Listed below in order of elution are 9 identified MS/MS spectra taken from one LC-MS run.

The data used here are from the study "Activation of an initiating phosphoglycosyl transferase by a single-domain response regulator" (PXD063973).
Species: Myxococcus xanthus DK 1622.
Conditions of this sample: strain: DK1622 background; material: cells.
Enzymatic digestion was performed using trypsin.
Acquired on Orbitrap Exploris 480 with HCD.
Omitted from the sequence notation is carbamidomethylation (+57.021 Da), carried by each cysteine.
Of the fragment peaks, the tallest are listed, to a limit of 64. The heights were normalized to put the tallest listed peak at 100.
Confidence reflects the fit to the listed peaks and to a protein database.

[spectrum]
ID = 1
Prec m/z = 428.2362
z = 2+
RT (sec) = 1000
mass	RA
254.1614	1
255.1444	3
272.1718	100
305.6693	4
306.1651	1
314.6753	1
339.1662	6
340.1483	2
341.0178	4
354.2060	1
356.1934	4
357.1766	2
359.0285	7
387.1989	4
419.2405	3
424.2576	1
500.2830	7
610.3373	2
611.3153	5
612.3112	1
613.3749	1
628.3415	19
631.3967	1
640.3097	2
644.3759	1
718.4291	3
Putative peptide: GGIQIDPR
Posterior probability: 98%
Next best: none in contention
Explained intensity: 85%; Backbone bonds with an ion: 4 of 7; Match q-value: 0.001; Protein's organism: Myxococcus xanthus; Observed mass: 854.458 Da
Labelled peaks:
272.1718 y2
387.1989 y3
500.2830 y4
628.3415 y5
314.6753 y5 2+
356.1934 b4
254.1614 y2-H2O
255.1444 y2-NH3
610.3373 y5-H2O
611.3153 y5-NH3
305.6693 y5-H2O 2+
306.1651 y5-NH3 2+
339.1662 b4-NH3
357.1766 QID internal

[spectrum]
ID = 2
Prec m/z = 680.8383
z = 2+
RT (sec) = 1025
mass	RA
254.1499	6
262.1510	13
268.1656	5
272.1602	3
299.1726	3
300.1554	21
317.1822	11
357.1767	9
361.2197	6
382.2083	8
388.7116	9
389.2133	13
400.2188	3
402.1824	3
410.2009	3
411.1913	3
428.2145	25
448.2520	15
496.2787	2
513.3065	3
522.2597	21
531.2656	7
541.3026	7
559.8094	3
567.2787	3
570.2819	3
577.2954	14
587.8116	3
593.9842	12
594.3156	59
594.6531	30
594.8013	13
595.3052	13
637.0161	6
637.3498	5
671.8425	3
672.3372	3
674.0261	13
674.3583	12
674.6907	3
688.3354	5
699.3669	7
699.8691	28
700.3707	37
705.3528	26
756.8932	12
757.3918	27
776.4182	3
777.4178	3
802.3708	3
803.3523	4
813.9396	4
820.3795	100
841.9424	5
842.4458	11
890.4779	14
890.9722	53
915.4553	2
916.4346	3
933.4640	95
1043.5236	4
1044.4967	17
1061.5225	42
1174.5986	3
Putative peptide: ADIQIDQESVSR
Posterior probability: 99%
Next best: none in contention
Explained intensity: 50%; Backbone bonds with an ion: 9 of 11; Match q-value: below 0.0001; Protein's organism: Myxococcus xanthus; Observed mass: 1359.662 Da
Labelled peaks:
262.1510 y2
361.2197 y3
448.2520 y4
577.2954 y5
705.3528 y6
820.3795 y7
933.4640 y8
1061.5225 y9
531.2656 y9 2+
1174.5986 y10
587.8116 y10 2+
300.1554 b3
428.2145 b4
541.3026 b5
802.3708 y7-H2O
803.3523 y7-NH3
402.1824 y7-NH3 2+
915.4553 y8-H2O
916.4346 y8-NH3
1044.4967 y9-NH3
522.2597 y9-H2O 2+
410.2009 b4-H2O
411.1913 b4-NH3
272.1602 a3
400.2188 a4
513.3065 a5
357.1767 DIQ internal

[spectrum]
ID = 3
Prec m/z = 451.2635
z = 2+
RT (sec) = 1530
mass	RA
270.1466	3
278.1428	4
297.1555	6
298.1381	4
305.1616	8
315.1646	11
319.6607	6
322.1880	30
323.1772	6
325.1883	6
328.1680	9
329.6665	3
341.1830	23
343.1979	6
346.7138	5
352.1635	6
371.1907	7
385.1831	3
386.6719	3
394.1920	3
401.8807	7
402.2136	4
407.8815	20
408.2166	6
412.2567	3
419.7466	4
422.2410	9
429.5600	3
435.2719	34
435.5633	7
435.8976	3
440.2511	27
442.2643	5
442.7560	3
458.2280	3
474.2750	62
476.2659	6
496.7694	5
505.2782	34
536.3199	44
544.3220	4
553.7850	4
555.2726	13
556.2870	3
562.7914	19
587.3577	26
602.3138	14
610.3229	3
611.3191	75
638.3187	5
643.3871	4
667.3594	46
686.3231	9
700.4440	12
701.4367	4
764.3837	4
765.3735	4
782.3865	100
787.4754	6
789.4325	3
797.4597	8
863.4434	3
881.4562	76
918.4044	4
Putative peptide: NSLIPMVK
Posterior probability: 95%
Next best: none in contention
Explained intensity: 14%; Backbone bonds with an ion: 4 of 7; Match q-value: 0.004; Protein's organism: Myxococcus xanthus; Observed mass: 900.512 Da
Labelled peaks:
474.2750 y4
587.3577 y5
700.4440 y6
787.4754 y7
315.1646 b3
297.1555 b3-H2O
298.1381 b3-NH3
Probable second peptide in the scan: MPDKVDMTIFR, charge 3, m/z 451.56; its peaks: y2 322.1880, y3 435.2719, y4 536.3199, y5 667.3594, b6 686.3231, y6 782.3865, y7 881.4562, b8 918.4044

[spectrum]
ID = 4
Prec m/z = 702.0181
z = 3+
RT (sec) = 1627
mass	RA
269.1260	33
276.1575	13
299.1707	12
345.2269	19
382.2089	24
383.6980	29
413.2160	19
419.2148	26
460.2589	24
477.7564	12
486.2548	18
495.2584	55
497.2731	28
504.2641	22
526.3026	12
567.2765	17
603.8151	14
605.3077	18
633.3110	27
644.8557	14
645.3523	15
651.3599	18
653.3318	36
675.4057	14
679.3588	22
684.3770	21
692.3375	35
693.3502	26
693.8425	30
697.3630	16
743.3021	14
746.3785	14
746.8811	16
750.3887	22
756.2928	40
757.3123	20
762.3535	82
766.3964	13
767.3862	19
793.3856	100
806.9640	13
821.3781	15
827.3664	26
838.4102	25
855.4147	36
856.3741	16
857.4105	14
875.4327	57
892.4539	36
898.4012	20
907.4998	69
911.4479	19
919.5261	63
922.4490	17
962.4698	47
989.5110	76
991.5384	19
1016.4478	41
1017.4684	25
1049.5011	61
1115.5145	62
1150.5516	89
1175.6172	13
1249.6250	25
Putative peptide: INANIGNSAVTSSIEEEVEK
Posterior probability: 99%
Next best: none in contention
Explained intensity: 30%; Backbone bonds with an ion: 13 of 19; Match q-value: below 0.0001; Protein's organism: Myxococcus xanthus; Observed mass: 2103.032 Da
Labelled peaks:
276.1575 y2
504.2641 y4
633.3110 y5
762.3535 y6
875.4327 y7
962.4698 y8
1049.5011 y9
1150.5516 y10
1249.6250 y11
299.1707 b3
413.2160 b4
526.3026 b5
697.3630 b7
486.2548 y4-H2O
679.3588 b7-H2O
766.3964 b8-H2O
838.4102 b9-NH3

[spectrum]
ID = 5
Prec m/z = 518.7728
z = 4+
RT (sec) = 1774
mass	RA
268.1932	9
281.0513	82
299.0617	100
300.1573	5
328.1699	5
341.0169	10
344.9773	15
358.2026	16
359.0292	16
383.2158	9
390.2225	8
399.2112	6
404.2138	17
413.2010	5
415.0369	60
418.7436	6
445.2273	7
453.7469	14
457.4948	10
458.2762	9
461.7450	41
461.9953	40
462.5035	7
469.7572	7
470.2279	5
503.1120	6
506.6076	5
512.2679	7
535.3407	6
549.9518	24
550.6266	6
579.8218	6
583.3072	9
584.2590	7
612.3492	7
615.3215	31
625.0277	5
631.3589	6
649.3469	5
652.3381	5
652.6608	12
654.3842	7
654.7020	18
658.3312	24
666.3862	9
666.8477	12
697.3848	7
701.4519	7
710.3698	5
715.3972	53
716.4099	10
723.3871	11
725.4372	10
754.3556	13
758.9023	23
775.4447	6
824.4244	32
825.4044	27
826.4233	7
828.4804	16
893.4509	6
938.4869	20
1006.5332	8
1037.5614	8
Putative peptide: DIPVMALTGHVLAGNAEHAR
Posterior probability: 99%
Next best: none in contention
Explained intensity: 33%; Backbone bonds with an ion: 10 of 19; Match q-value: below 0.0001; Protein's organism: Myxococcus xanthus; Observed mass: 2071.062 Da
Labelled peaks:
383.2158 y3
754.3556 y7
825.4044 y8
413.2010 y8 2+
938.4869 y9
1037.5614 y10
666.8477 y13 2+
723.3871 y14 2+
758.9023 y15 2+
824.4244 y16 2+
549.9518 y16 3+
615.3215 y18 3+
461.7450 y18 4+
658.3312 y13-NH3 2+
328.1699 PVM internal
461.9953 y18 4+ isotope

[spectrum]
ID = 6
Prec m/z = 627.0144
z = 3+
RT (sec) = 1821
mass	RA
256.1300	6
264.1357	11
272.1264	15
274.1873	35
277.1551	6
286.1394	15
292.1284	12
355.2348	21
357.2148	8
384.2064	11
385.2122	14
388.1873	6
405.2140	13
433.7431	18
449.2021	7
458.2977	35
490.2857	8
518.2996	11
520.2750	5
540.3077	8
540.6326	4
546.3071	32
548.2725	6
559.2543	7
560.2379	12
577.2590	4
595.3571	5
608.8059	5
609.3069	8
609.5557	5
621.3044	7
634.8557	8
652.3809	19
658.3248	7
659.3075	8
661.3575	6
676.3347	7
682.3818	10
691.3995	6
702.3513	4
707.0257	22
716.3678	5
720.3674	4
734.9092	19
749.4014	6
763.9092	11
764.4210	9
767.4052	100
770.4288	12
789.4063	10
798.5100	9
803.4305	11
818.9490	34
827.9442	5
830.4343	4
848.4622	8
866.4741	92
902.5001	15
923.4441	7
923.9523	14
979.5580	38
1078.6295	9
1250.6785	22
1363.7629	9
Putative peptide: ELPASLAFDHPTVVALAK
Posterior probability: 90%
Next best: none in contention
Explained intensity: 18%; Backbone bonds with an ion: 7 of 17; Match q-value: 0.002; Protein's organism: Myxococcus xanthus; Observed mass: 1878.021 Da
Labelled peaks:
798.5100 y8
634.8557 y12 2+
691.3995 y13 2+
734.9092 y14 2+
770.4288 y15 2+
818.9490 y16 2+
546.3071 y16 3+
682.3818 b7
1250.6785 y12-H2O
1363.7629 y13-H2O
Probable second peptide in the scan: LLQYLGDVIVNGHPTIK, charge 3, m/z 627.36; its peaks: b3 355.2348, y4 458.2977, b4 518.2996, y5 595.3571, y6 652.3809, b7 803.4305, b8 902.5001

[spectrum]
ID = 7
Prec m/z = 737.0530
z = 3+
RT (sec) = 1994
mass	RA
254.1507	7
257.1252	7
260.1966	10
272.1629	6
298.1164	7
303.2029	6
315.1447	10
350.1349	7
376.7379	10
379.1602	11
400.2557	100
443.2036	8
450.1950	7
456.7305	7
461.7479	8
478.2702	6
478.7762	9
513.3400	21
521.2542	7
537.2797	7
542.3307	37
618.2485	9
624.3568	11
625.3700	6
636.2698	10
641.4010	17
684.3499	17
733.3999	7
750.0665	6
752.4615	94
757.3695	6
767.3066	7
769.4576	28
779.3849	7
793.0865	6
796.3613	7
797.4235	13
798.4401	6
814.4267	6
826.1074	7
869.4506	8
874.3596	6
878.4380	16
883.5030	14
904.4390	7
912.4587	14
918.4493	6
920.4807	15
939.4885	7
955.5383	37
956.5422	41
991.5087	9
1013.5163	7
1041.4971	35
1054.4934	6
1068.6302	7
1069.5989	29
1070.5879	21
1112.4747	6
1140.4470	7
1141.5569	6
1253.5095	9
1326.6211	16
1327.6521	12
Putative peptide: AHGGTLFLDEVGEMPLPAQVK
Posterior probability: 90%
Next best: none in contention
Explained intensity: 31%; Backbone bonds with an ion: 9 of 20; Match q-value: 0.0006; Protein's organism: Myxococcus xanthus; Observed mass: 2208.137 Da
Labelled peaks:
542.3307 y5
752.4615 y7
376.7379 y7 2+
883.5030 y8
537.2797 b6
684.3499 b7
797.4235 b8
912.4587 b9
456.7305 b9 2+
1041.4971 b10
521.2542 b10 2+
1326.6211 b13
918.4493 b18 2+
Probable second peptide in the scan: SQYANAMEGDALWQQLPVGK, charge 3, m/z 736.02; its peaks: y3 303.2029, b3 379.1602, y4 400.2557, b4 450.1950, y5 513.3400, y6 641.4010, y7 769.4576, y8 955.5383

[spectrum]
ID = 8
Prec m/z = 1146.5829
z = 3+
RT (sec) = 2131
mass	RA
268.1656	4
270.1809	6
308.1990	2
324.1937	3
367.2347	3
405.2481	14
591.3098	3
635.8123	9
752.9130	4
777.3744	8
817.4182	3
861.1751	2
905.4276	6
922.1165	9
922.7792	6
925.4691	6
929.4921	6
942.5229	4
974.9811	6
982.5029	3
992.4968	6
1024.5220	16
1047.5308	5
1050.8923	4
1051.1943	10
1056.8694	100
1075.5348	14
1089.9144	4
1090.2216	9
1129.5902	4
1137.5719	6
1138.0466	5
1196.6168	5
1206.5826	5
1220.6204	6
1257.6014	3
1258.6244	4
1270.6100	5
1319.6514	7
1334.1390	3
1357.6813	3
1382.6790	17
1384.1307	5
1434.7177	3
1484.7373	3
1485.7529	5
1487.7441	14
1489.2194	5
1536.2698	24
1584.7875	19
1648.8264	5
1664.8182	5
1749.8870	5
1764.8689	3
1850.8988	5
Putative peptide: AVVPPPLPPETLYDGKVETDLMGLQGEELSSR
Posterior probability: 90%
Next best: none in contention
Explained intensity: 56%; Backbone bonds with an ion: 12 of 31; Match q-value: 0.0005; Protein's organism: Myxococcus xanthus; Observed mass: 3436.727 Da
Labelled peaks:
591.3098 y5
777.3744 y7
905.4276 y8
1075.5348 y10
1206.5826 y11
1319.6514 y12
974.9811 y18 2+
1334.1390 y24 2+
1382.6790 y25 2+
1487.7441 y27 2+
1536.2698 y28 2+
1584.7875 y29 2+
1056.8694 y29 3+
270.1809 b3
367.2347 b4
308.1990 PPL internal
405.2481 PPPL internal

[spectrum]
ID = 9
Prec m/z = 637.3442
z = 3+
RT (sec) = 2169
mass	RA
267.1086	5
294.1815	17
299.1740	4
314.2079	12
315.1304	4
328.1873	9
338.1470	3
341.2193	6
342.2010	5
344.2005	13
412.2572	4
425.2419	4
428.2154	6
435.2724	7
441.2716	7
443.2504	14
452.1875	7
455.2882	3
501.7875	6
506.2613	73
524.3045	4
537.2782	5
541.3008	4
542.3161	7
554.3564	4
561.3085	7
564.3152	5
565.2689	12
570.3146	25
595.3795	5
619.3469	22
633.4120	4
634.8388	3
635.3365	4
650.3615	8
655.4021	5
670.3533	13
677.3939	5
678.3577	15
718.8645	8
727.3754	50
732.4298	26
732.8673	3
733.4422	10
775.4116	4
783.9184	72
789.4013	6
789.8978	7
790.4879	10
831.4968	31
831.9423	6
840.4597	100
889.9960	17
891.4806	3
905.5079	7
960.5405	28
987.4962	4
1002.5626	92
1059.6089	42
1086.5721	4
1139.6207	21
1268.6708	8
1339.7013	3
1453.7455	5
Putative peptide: MVILNAEHPDILEFIR
Posterior probability: 99%
Next best: none in contention
Explained intensity: 57%; Backbone bonds with an ion: 13 of 15; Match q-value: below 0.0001; Protein's organism: Myxococcus xanthus; Observed mass: 1909.011 Da
Labelled peaks:
435.2724 y3
564.3152 y4
677.3939 y5
790.4879 y6
905.5079 y7
1002.5626 y8
501.7875 y8 2+
1139.6207 y9
570.3146 y9 2+
1268.6708 y10
634.8388 y10 2+
1339.7013 y11
670.3533 y11 2+
1453.7455 y12
727.3754 y12 2+
783.9184 y13 2+
840.4597 y14 2+
889.9960 y15 2+
344.2005 b3
561.3085 y9-H2O 2+
718.8645 y12-NH3 2+
775.4116 y13-NH3 2+
831.9423 y14-NH3 2+
267.1086 EH internal
299.1740 LNA internal
315.1304 NAE internal
338.1470 AEH internal
341.2193 ILN internal
342.2010 DIL internal
412.2572 ILNA internal
428.2154 LNAE internal
452.1875 NAEH internal
635.3365 y10 2+ isotope
Probable second peptide in the scan: TIVEVLIPDFK, charge 2, m/z 637.38; its peaks: y2 294.1815, b3 314.2079, b4 443.2504, y4 506.2613, b5 542.3161, y5 619.3469, b6 655.4021, y6 732.4298, y7 831.4968, y8 960.5405, y9 1059.6089